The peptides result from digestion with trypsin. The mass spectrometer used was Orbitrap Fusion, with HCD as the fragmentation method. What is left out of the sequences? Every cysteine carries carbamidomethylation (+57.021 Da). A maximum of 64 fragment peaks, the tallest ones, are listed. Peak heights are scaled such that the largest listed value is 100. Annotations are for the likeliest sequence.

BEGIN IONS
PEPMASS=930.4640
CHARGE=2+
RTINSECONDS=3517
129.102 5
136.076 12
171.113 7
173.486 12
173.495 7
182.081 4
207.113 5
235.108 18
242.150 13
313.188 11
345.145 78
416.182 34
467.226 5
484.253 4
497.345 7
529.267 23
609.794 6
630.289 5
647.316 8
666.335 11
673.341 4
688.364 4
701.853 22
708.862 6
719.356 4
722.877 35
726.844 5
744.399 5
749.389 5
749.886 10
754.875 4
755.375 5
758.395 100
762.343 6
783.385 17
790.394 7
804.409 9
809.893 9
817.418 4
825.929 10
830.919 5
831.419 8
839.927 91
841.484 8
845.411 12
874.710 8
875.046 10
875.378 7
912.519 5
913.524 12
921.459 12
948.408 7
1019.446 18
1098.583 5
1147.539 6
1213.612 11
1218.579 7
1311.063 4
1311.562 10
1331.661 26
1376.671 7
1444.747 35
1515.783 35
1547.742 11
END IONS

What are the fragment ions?
y1 +Y = 182.081, y2 +Y = 345.145, y3 +A = 416.182, y4 +L = 529.267, y7 +KAL = 841.484, y8 +A = 912.519, y10 +DA = 1098.583, y11 +D = 1213.612, y12 +Y = 1376.671, y14 +GN = 1547.742, y15²⁺ +A = 809.893, y16²⁺ +A = 845.411, b2 +AV = 171.113, b3 +A = 242.150, b4 +A = 313.188, b6 +GN = 484.253, b7 +Y = 647.316, b8 +D = 762.343, b10 +DA = 948.408, b11 +A = 1019.446, b12 +K = 1147.539, b13 +A = 1218.579, b13²⁺ = 609.794, b14 +L = 1331.661, b14²⁺ = 666.335, b15 +L = 1444.747, b15²⁺ = 722.877, b16 +A = 1515.783, b16²⁺ = 758.395, b17²⁺ +Y = 839.927, b6-NH3 = 467.226, b7-NH3 = 630.289, b16-H2O²⁺ = 749.389, b16-NH3²⁺ = 749.886, b17-H2O²⁺ = 830.919, b17-NH3²⁺ = 831.419, prec-H2O²⁺ = 921.459, int AY-CO = 207.113, int AY = 235.108, imm(Y) = 136.076

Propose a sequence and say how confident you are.
AVAAGNYDDAAKALLAYY
Conf.: secure, 99%